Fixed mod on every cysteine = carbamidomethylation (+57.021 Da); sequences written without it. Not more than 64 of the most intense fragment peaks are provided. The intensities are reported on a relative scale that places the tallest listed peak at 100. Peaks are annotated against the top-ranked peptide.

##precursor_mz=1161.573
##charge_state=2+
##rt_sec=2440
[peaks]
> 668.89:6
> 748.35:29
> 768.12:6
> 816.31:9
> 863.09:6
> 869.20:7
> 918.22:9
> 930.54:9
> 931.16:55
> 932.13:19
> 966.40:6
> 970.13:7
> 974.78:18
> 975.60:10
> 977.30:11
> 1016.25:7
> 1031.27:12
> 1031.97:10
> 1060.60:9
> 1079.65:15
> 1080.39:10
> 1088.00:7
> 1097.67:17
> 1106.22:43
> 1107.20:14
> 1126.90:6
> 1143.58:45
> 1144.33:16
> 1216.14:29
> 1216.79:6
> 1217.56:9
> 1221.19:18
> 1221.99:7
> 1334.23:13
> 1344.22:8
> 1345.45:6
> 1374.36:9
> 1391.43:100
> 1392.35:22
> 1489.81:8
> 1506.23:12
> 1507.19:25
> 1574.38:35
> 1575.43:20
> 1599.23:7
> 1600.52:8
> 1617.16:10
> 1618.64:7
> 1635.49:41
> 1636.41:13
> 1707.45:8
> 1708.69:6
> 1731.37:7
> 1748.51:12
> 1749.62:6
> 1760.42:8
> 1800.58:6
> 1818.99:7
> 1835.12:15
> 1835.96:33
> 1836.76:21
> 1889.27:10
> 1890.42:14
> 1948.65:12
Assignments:
  1391.43 y12
  931.16 b8
  1106.22 y9
  1635.49 y14
  1574.38 b14
  1835.96 y16
  748.35 y6
  1216.14 b11
  1392.35 y12 iso1
  1575.43 b14 iso1
  932.13 b8 iso1
  1221.19 y10
  974.78 y17++
  1107.20 y9 iso1
  1636.41 y14 iso1
  1334.23 y11
  1748.51 y15
  1948.65 y17
  1506.23 y13
  1031.27 y18++
  977.30 y8
  816.31 b7
  918.22 y16++
  1374.36 y12-NH3
  1760.42 b15
  1731.37 y15-NH3
  970.13 b9-H2O
  863.09 y7
  1749.62 y15 iso1
Call: YPIISIEDGLDENDWEGTKK
Probability correct: 99%
Modifications: none
Monoisotopic mass: 2321.1063 Da
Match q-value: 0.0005
Species: Trichococcus patagoniensis
Order not fixed by the main ion series: Y1-P2, E16-K20

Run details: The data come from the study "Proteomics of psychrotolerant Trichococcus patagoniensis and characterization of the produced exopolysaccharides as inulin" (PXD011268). Species sampled: Trichococcus patagoniensis. Experimental condition: strain: DSM 18806T; material: cells; treatment: growth at 0 °C; extract: French press lysate, in-gel tryptic digest; fraction: gel slice c. The peptides come from proteins digested with trypsin. MS2 spectra: CID, acquired on LTQ Orbitrap. The fragment scans are low resolution (about ±0.5 m/z).